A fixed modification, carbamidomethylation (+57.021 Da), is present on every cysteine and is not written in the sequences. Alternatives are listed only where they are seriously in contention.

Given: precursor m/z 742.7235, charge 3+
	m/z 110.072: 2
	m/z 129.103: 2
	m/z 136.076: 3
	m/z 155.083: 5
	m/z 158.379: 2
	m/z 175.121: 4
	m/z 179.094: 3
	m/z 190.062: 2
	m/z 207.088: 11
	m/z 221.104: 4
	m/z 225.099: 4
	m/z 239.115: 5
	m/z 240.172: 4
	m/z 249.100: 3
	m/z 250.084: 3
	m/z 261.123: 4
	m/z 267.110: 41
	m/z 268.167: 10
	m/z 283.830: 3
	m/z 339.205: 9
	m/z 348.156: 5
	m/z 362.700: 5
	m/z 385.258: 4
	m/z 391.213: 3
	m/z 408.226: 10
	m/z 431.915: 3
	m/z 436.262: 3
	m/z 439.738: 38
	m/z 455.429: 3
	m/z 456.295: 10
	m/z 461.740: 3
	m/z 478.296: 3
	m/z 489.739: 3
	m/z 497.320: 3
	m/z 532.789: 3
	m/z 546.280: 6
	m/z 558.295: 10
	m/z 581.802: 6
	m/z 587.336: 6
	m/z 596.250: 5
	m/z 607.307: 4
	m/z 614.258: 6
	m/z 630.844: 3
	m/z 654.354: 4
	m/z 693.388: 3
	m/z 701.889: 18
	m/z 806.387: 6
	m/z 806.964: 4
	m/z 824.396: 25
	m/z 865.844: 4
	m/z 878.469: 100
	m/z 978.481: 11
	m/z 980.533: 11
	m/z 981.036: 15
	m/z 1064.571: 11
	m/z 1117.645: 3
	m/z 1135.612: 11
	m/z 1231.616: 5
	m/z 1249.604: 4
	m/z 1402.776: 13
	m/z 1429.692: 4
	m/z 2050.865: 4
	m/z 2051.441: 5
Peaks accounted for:
- 175.121: y1 +R
- 385.258: y3 +LP
- 456.295: y4 +A
- 587.336: y5 +M
- 362.700: y6++ +H
- 391.213: y7++ +G
- 878.469: y8 +P
- 439.738: y8++
- 1064.571: y10 +SV
- 532.789: y10++
- 1135.612: y11 +A
- 1402.776: y14 +PGL
- 701.889: y14++
- 806.964: y16++ +PL
- 980.533: y19++ +PYS
- 267.110: b2 +(ac)-SH
- 614.258: b5 +PYS
- 824.396: b7 +PL
- 978.481: b9 +PG
- 489.739: b9++
- 546.280: b10++ +L
- 581.802: b11++ +A
- 249.100: b2-H2O
- 596.250: b5-H2O
- 806.387: b7-H2O
- 1231.616: b12-H2O
- 239.115: a2
- 155.083: int PG
- 261.123: int PY
- 268.167: int LPG
- 339.205: int PGLA
- 348.156: int PYS
- 558.295: int PYSPL
- 607.307: int PGHMAL
- 110.072: H immonium
- 136.076: Y immonium
- 981.036: y19++ M+1
Suggested sequence: (ac)-SHPYSPLPGLASVPGHMALPR
ID confidence: 0.99
Modifications: acetylation on the N-terminus | Formula: C101H156N28O27S | Calculated monoisotopic mass: 2225.1415 Da | Precursor error: +3.2 ppm | Intensity explained: 82% | Protein: Fos-related antigen 2 (FOSL2, P15408) | Taxon: Homo sapiens

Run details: Sample source (organism): Homo sapiens. Digestion enzyme: trypsin. Ion dissociation was performed by HCD.